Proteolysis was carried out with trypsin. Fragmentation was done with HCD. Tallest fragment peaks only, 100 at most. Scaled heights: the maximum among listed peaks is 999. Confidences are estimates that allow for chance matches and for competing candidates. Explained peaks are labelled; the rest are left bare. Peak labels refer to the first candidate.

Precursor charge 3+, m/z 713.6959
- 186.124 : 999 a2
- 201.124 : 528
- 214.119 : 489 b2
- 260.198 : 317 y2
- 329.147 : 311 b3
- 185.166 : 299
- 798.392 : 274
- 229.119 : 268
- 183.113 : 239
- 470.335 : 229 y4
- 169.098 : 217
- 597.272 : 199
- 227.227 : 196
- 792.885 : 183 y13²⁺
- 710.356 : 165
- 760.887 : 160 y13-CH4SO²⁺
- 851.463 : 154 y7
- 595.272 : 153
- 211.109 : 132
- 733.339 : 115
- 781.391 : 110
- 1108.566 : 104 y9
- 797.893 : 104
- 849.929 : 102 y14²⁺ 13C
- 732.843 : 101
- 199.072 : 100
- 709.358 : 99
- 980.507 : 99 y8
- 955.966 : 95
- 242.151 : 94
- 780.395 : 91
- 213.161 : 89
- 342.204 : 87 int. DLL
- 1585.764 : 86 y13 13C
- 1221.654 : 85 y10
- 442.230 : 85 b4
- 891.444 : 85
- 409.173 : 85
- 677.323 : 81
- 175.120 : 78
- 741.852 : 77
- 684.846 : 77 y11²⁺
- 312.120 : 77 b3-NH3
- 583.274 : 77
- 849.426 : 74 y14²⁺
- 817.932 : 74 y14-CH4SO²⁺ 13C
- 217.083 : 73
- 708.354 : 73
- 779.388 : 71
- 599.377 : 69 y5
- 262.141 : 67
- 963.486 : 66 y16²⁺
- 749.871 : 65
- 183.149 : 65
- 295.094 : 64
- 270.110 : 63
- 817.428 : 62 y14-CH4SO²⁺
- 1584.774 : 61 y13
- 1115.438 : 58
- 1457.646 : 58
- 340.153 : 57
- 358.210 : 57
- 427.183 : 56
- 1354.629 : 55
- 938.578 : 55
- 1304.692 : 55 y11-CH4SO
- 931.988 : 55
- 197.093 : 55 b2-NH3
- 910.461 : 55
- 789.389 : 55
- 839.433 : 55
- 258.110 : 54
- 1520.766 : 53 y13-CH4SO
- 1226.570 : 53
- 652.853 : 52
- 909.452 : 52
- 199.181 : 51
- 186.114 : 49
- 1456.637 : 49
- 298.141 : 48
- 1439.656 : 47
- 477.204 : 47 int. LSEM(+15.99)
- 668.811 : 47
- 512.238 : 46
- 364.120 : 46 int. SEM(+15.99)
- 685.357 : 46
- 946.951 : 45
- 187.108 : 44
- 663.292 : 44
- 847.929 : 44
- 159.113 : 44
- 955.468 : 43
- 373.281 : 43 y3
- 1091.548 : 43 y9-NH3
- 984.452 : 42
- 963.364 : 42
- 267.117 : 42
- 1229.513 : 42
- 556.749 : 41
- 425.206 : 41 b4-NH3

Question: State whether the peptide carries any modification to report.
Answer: Yes, oxidation on M8.

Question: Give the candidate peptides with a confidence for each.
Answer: NVDLLSEM(+15.99)LQEHDEPILK (99%)

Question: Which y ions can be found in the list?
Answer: y2, y3, y4, y5, y7, y8, y9, y10, y11, y13, y14 and y16.

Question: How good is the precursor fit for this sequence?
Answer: A theoretical m/z of 713.6928 puts the error at +4.4 ppm.

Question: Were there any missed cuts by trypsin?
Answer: No site was missed.